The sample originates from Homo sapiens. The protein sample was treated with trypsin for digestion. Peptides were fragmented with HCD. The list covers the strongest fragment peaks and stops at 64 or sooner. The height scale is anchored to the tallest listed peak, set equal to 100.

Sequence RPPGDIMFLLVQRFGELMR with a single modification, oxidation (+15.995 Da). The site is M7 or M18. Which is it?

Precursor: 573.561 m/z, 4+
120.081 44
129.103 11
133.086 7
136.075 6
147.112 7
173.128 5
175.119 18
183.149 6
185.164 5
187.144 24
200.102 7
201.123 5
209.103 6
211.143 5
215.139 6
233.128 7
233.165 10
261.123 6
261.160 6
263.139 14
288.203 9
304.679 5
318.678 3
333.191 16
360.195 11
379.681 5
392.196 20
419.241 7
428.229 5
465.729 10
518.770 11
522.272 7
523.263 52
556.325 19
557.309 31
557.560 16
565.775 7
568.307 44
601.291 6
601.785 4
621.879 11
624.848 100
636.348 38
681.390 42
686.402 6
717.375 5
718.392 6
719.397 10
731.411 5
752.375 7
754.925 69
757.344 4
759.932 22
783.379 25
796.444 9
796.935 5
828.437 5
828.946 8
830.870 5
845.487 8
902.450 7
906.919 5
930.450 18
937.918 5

The modified residue is M7: RPPGDIM[Oxidation]FLLVQRFGELMR. M7, not M18, is consistent with y9^2 at 568.307, y10^2 at 624.848 and y12^2 at 754.925.

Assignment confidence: 0.99
Peak assignments: imm(F) at 120.081 | y1 at 175.119 | int(FL-28) at 233.165 | int(FL) at 261.160 | b6^2 at 318.678 | b7^2 at 392.196 | y3 at 419.241 | b8^2 at 465.729 | y8^2 at 518.770 | b9^2 at 522.272 | b5 at 523.263 | precursor-64^4 at 557.560 | y9^2 at 568.307 | y10^2 at 624.848 | b6 at 636.348 | y11^2 at 681.390 | y6 at 752.375 | y12^2 at 754.925 | b7 at 783.379 | y13-64^2 at 796.444 | y13^2 at 828.437 | y13^2 iso1 at 828.946 | a8 at 902.450 | b8 at 930.450